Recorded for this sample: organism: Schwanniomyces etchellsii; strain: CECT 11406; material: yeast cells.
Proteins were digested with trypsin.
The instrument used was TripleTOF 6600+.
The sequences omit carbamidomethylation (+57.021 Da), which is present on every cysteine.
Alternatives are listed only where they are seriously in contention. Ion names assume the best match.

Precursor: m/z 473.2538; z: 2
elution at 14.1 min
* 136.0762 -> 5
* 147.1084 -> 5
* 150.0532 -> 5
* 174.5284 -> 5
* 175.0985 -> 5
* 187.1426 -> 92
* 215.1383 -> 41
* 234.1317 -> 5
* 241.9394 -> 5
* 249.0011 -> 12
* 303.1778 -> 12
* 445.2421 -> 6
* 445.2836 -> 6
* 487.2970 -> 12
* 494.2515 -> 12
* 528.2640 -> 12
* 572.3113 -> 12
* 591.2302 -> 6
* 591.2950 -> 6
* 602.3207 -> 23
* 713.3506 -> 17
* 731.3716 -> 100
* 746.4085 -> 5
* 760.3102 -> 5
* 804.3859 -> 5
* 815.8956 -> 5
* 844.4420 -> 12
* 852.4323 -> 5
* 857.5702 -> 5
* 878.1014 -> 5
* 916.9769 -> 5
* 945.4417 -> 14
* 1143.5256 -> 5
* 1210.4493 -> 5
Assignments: a2 at 187.1426, b2 at 215.1383, y3 at 303.1778, y5 at 487.2970, y6 at 602.3207, y7-H2O at 713.3506, y7 at 731.3716, y8 at 844.4420
First choice: TIEDLAAGR
Confidence in the match: 0.99
Chemical formula: C39H68N12O15 | Calculated monoisotopic mass: 944.4927 Da | Mass error: +0.4 ppm | Intensity explained: 65% | Bond coverage: 5 of 8 | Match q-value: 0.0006 | Measured neutral mass: 944.493 Da | Order not fixed by the main ion series: L5-A6, A7-R9